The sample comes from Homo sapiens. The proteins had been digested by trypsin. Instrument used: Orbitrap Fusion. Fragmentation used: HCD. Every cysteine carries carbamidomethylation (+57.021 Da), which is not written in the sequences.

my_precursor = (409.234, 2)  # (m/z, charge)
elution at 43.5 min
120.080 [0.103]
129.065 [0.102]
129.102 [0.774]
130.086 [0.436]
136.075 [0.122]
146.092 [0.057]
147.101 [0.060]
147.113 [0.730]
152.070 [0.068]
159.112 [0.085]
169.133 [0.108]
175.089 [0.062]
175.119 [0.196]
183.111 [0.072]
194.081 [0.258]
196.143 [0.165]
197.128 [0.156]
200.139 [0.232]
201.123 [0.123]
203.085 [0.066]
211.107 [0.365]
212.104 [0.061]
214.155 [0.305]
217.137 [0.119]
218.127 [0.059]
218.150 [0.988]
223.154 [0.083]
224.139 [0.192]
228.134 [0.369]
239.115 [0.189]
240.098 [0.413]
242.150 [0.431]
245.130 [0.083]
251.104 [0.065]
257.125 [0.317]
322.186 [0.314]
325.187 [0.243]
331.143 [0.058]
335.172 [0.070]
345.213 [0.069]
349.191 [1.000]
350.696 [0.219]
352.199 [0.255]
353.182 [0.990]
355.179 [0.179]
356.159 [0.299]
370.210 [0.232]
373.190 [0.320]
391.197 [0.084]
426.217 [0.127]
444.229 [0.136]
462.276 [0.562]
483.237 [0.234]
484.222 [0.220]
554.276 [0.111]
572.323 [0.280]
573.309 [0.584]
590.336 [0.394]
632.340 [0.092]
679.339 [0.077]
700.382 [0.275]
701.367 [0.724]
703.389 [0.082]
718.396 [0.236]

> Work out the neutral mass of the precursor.
816.453 Da = 2 × (m/z − 1.00728).

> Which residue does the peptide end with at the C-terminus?
It is lysine (K).

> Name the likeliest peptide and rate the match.
  VQQLMAK - 99%

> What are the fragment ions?
129.102 = y1-H2O | 130.086 = y1-NH3 | 147.113 = y1 | 175.089 = internal MA-CO | 200.139 = a2 | 201.123 = y2-NH3 | 203.085 = internal MA | 211.107 = b2-NH3 | 214.155 = internal QL-CO | 217.137 = internal LM-CO | 218.150 = y2 | 228.134 = b2 | 242.150 = internal QL | 245.130 = internal LM | 257.125 = internal QQ | 349.191 = y3 | 370.210 = internal QQL | 373.190 = internal QLM | 444.229 = internal QLMA | 462.276 = y4 | 573.309 = y5-NH3 | 590.336 = y5 | 701.367 = y6-NH3 | 718.396 = y6

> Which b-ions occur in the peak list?
b2.